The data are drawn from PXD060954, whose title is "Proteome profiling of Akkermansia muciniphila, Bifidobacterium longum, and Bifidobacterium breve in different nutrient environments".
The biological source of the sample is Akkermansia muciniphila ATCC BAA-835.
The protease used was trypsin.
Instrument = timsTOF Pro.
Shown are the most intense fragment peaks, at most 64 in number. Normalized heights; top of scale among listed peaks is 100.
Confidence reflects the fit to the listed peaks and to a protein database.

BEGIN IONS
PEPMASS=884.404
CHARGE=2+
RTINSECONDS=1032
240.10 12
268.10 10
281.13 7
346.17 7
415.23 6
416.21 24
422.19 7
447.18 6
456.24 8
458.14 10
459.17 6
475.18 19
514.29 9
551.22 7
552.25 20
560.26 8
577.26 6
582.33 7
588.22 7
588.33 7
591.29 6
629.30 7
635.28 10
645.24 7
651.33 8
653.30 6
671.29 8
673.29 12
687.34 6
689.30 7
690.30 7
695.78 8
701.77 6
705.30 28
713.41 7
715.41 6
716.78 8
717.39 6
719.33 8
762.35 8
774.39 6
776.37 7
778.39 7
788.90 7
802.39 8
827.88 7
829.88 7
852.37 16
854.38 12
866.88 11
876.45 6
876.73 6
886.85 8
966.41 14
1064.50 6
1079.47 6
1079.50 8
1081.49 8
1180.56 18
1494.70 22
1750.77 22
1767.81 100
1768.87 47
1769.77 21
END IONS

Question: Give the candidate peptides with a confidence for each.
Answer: DGTNSLTLNFSDSPN(deam)GK (confidence 90%)

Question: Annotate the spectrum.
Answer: y(4) = 416.21; a(5) = 447.18; b(5)-NH3 = 458.14; b(5) = 475.18; b(7)-H2O = 671.29; b(7) = 689.30; y(7) = 705.30; b(8) = 802.39; y(8) = 852.37; y(9) = 966.41; y(10) = 1079.50; y(11) = 1180.56; y(14) = 1494.70

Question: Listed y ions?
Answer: y4, y7, y8, y9, y10, y11 and y14.